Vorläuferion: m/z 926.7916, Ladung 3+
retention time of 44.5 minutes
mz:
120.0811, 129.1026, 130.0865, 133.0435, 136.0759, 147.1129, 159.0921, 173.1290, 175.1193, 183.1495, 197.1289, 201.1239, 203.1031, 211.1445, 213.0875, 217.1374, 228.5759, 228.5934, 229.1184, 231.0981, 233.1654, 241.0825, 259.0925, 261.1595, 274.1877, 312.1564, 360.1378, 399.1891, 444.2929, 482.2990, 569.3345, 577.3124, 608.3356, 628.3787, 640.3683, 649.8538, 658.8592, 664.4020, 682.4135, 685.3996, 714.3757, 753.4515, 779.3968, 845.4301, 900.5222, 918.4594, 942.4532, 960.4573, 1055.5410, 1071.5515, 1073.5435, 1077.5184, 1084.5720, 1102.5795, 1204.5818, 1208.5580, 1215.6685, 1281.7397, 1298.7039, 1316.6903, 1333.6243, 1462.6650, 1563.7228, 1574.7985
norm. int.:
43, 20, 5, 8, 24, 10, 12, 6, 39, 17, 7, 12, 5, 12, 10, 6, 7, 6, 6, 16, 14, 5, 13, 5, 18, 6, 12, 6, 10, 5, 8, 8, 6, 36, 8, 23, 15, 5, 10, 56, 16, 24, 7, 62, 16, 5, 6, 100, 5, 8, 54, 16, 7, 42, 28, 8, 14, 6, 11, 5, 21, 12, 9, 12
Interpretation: LPLSASLAFSDLTEEMLDC(cam)GPSGLVR
Confidence: 99%
Mods: carbamidomethylation on C19
Molecular formula: C120H196N30O41S2
Calculated monoisotopic mass: 2777.3616 Da
Mass error: -3.1 ppm
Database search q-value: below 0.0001
Protein's organism: Homo sapiens
Annotated peaks: 120.0811 is F immonium; 133.0435 is C(cam) immonium; 173.1290 is int LS-CO; 175.1193 is y1; 183.1495 is a2; 201.1239 is int LS; 203.1031 is int TE-CO; 211.1445 is b2; 213.0875 is int TE-H2O; 229.1184 is int DL; 231.0981 is int TE; 241.0825 is int EE-H2O; 259.0925 is int EE; 274.1877 is y2; 360.1378 is int TEE; 444.2929 is y4; 482.2990 is b5; 569.3345 is b6; 628.3787 is y6; 664.4020 is b7-H2O; 682.4135 is b7; 685.3996 is y7; 753.4515 is b8; 845.4301 is y8; 900.5222 is b9; 942.4532 is y9-H2O; 960.4573 is y9; 1055.5410 is y10-H2O; 1073.5435 is y10; 1084.5720 is b11-H2O; 1102.5795 is b11; 1204.5818 is y11; 1215.6685 is b12; 1298.7039 is b13-H2O; 1333.6243 is y12; 1462.6650 is y13; 1563.7228 is y14; 1574.7985 is b15

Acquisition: The origin of the sample is Homo sapiens. Conditions of this sample: material: stress granule immunoprecipitate; genotype: FUS P525L; treatment: anti-GFP pull-down (GFP-G3BP1); stress: sodium arsenite 0.5 mM. Peptides were produced with trypsin as the protease. The spectra come from Orbitrap Exploris 480, and fragmentation was by HCD.